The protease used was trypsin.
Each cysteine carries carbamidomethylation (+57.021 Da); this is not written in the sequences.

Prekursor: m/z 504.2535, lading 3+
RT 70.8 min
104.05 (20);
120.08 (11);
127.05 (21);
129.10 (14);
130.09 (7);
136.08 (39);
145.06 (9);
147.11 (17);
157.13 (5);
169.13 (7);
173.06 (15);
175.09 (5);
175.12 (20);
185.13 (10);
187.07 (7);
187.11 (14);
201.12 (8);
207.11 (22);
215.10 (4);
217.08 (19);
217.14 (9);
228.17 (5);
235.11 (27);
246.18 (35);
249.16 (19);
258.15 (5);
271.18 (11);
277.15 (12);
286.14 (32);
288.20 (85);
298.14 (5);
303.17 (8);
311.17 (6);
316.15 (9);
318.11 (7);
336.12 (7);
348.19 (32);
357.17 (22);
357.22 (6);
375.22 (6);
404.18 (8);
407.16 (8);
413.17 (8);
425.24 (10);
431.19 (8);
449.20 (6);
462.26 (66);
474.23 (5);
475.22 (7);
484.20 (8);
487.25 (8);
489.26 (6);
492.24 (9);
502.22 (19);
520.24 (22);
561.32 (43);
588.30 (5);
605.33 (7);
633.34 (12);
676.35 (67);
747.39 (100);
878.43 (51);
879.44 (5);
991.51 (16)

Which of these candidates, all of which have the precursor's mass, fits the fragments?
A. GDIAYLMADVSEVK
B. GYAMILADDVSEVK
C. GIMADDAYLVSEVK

A: GDIAYLMADVSEVK. b and y ions matched to peaks: 13 for A, 6 for B and 5 for C.

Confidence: 99%
Matched peaks:
ion	m/z
y1-H2O	129.10
y1-NH3	130.09
immonium Y	136.08
a2	145.06
y1	147.11
int. IA-CO	157.13
b2	173.06
int. IA	185.13
int. AD	187.07
int. VS	187.11
int. AY-CO	207.11
int. DV	215.10
int. SE	217.08
y2-H2O	228.17
int. AY	235.11
y2	246.18
int. YL-CO	249.16
a3	258.15
int. YL	277.15
b3	286.14
int. VSE-H2O	298.14
int. VSE	316.15
int. MAD	318.11
int. IAY	348.19
b4	357.17
y3-H2O	357.22
y3	375.22
y4	462.26
y9-H2O++	487.25
a5	492.24
b5	520.24
y5	561.32
y6	676.35
y7	747.39
y8	878.43
y9	991.51